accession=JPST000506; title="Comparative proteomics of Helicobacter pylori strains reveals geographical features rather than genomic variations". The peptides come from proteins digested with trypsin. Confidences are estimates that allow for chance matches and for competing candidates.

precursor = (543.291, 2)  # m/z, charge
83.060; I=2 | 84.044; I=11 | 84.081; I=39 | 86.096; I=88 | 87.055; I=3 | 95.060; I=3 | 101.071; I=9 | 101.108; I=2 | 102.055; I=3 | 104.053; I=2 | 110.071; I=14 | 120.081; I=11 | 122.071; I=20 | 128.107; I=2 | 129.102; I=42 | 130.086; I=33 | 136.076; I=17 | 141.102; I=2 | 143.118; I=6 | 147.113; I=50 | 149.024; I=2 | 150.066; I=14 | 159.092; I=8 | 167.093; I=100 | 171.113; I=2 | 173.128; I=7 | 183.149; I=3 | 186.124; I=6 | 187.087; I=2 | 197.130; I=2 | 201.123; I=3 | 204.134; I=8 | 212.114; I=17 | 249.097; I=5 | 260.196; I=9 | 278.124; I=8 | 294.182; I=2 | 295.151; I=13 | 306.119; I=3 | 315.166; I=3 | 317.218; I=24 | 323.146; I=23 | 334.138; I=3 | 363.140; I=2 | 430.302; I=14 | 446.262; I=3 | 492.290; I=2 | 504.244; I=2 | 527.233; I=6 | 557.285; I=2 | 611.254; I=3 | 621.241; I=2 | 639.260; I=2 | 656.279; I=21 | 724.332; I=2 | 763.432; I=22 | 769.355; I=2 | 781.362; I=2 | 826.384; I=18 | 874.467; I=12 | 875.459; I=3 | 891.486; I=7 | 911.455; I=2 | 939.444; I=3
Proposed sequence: (cam)-HQGFEIGLK (prob. 0.50) / H(cam)QGFEIGLK (prob. 0.35)
Peak assignments under the best match:
imm E-H2O	84.04
imm K-NH3	84.08
imm L/I	86.10
imm Q	101.07
imm K	101.11
imm E	102.06
imm H	110.07
imm F	120.08
y1-H2O	129.10
y1-NH3	130.09
internal-IG-CO	143.12
y1	147.11
a1	167.09
internal-IG	171.11
y2	260.20
a2	295.15
b2-NH3	306.12
y3	317.22
b2	323.15
internal-GFE	334.14
b3-NH3	363.14
y4	430.30
b4	527.23
b5-NH3	639.26
b5	656.28
y7	763.43
b6	769.36
b7	826.38
y8-NH3	874.47
y8-NH3 iso1	875.46
y8	891.49